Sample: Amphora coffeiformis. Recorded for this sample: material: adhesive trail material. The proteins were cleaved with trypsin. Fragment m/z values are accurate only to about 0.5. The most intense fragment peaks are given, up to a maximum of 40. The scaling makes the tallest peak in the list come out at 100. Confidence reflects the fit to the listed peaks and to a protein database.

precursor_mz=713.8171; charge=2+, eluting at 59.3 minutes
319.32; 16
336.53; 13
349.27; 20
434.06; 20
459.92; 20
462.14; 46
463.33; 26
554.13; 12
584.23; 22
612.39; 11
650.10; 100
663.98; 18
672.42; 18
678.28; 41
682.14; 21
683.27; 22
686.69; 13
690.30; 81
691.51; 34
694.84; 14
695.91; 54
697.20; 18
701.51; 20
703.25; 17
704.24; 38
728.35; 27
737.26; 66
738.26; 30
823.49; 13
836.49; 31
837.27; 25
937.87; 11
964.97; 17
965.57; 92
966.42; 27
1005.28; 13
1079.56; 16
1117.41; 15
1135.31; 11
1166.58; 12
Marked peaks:
m/z 737.26: y6
m/z 836.49: y7
m/z 965.57: y8
m/z 650.10: y11²⁺
m/z 349.27: b4
m/z 462.14: b5
m/z 690.30: b7
m/z 1079.56: b10
m/z 1166.58: b11
m/z 672.42: b7-H2O
m/z 738.26: y6+i
m/z 966.42: y8+i
Ranking:
1. GAYGIEVNC[+57.0215]DSNK | 99%
Chemical formula: C58H91N17O23S
Matched intensity: 48%
Bond coverage: 7 of 12
Taxon: Amphora coffeiformis
Stretches of unproven order: G1-A2, Y3-G4, N8-D10, N12-K13